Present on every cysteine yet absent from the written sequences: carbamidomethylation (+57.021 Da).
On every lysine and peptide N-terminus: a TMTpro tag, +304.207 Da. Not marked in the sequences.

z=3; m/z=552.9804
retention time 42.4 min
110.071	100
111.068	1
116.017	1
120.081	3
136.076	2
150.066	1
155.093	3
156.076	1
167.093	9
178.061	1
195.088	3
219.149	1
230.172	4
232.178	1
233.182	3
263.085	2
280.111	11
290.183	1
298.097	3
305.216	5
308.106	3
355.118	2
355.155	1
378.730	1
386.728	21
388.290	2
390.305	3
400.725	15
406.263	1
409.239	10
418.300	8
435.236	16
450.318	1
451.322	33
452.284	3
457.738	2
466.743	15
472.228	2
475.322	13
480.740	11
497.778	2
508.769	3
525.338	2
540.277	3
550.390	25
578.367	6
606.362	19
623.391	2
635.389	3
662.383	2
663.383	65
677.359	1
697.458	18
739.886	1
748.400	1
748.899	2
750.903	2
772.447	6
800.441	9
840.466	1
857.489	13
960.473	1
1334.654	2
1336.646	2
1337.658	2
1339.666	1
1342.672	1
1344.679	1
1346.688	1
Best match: LGMGHCFVK - high
Modifications: only the fixed ones
Chemical formula: C62[13C]14H123N15[15N]4O17S2
Theoretical neutral mass: 1655.9137 Da
Precursor mass error: +3.4 ppm
Protein match: RNA polymerase-associated protein CTR9 homolog (CTR9, Q6PD62)
Organism: Homo sapiens
Precursor neutral mass: 1655.919 Da
Order not fixed by the main ion series: none
What each peak is: Imm-H at 110.071 | Imm-F at 120.081 | int(GH-CO) at 167.093 | int(GH) at 195.088 | int(CF-CO) at 280.111 | int(HC) at 298.097 | cleaved tag at 305.216 | int(CF) at 308.106 | int(GHC) at 355.118 | a1 at 390.305 | b5²⁺ at 400.725 | b1 at 418.300 | y1 at 451.322 | b2 at 475.322 | b6²⁺ at 480.740 | y5²⁺ at 497.778 | y2 at 550.390 | a3 at 578.367 | b3 at 606.362 | a4 at 635.389 | b4 at 663.383 | y3 at 697.458 | a5 at 772.447 | b5 at 800.441 | y4-NH3 at 840.466 | y4 at 857.489 | b6 at 960.473

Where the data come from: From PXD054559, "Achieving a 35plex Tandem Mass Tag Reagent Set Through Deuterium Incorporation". Sample source (organism): Homo sapiens. The study extends TMTpro isobaric tagging to a 35-plex set by adding deuterium-containing reporter variants, normalising non-deuterated and deuterated channels as separate sub-plexes joined by a bridge channel. The approach was applied to compare protein expression between human cell lines and to a cysteine chemoproteomics experiment for compounds binding Pin1 cysteine-113. Sample details: material: cells. Protease used: trypsin. Note that fragmentation was by HCD.